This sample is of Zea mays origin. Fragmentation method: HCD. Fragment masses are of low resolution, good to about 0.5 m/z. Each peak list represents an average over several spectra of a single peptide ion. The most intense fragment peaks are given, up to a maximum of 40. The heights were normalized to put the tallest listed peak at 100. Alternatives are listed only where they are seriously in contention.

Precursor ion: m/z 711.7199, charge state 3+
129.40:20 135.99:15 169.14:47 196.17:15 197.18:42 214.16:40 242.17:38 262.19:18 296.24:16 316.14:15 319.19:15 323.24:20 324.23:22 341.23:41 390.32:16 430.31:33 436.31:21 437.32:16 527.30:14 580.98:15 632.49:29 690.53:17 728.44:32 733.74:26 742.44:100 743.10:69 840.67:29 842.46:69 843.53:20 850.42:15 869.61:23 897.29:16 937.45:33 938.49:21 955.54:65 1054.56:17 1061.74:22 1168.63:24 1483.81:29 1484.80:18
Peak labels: y2 = 262.19, y3 = 319.19, y4 = 390.32, y5 = 527.30, y8 = 728.44, y9 = 842.46, y10 = 955.54, y11 = 1054.56, y12 = 1168.63, y15 = 1483.81, y15++ = 742.44, y17++ = 840.67, y18++ = 897.29, b2 = 242.17, b3 = 341.23, b3-H2O = 323.24, b3-NH3 = 324.23, b4-H2O = 436.31, b6-H2O = 632.49, b10-H2O = 1061.74, b11-H2O++ = 580.98, a2 = 214.16, y9 M+1 = 843.53, y15 M+1 = 1484.80
ID: QLVLPVPAFNVINGGSHAGN[Deamidated]K (prob. 99%)
PTMs: deamidation on N20 | Chemical formula: C96H153N27O28 | Calculated mass: 2132.1378 Da | Share of listed intensity explained: 63% | Bond coverage: 13 of 20 | Source protein: Enolase 2 (ENO2, P42895) | Protein's organism: Zea mays